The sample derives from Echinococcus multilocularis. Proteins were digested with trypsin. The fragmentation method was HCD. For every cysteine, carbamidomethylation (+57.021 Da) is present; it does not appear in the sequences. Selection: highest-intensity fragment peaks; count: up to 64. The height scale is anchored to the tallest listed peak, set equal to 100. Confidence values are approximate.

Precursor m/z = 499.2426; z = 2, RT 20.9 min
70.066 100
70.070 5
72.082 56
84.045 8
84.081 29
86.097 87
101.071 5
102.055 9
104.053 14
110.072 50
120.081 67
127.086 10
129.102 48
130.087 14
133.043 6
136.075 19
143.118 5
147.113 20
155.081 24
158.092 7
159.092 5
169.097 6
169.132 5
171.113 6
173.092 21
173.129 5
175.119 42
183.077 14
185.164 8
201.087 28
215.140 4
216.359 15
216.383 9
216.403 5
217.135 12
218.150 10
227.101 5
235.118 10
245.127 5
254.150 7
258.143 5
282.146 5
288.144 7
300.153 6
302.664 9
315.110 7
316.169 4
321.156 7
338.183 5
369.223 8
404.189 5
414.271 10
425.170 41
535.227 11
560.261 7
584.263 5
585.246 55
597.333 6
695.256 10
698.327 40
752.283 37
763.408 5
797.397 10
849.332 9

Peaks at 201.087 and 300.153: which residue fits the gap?
Gap of 99.066 observed, consistent with residue mass 99.068 for valine (V).

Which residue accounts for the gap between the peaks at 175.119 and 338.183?
A gap of 163.064 fits tyrosine (Y), residue mass 163.063.

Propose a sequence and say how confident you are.
EAVLSCYR
Confidence in the match: 99%

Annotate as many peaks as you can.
{"imm. V": 72.082, "imm. E-H2O": 84.045, "imm. L/I": 86.097, "a1": 102.055, "imm. C(cam)": 133.043, "imm. Y": 136.075, "y1-NH3": 158.092, "a2": 173.092, "y1": 175.119, "b2-H2O": 183.077, "b2": 201.087, "b3-H2O": 282.146, "b3": 300.153, "y2-NH3": 321.156, "y2": 338.183, "y4": 585.246, "y5": 698.327, "y6": 797.397}
Apparently also in the isolation window: FPGCMNDR (2+), giving b2 245.127, y3 404.189, y4 535.227, y5 695.256, y6 752.283, y7 849.332